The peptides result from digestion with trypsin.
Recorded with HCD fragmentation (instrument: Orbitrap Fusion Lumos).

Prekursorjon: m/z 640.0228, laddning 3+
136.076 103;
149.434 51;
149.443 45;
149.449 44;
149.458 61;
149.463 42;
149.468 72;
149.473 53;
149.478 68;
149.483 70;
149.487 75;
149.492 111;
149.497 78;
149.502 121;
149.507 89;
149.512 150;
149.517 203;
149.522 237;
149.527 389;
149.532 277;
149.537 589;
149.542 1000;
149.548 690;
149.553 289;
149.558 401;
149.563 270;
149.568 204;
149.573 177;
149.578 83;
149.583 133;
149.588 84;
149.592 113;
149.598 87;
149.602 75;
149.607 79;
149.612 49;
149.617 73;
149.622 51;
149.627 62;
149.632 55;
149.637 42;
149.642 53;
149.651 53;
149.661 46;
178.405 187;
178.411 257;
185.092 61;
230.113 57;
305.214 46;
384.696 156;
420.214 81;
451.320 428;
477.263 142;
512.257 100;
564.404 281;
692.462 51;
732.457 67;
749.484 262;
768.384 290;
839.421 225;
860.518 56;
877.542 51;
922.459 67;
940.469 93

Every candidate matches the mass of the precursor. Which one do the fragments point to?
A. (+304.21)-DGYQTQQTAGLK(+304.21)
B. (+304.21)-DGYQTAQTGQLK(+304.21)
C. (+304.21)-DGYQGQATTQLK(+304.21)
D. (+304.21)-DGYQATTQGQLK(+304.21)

D
How many b and y ions match? 5 for A, 7 for B, 5 for C and 9 for D.

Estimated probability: 99%
Labelled peaks: immonium Y (136.076), intact tag (305.214), y1 (451.320), b2 (477.263), y2 (564.404), y3 (692.462), y4-NH3 (732.457), y4 (749.484), b4 (768.384), b5 (839.421), y5-NH3 (860.518), y5 (877.542), b6-H2O (922.459), b6 (940.469)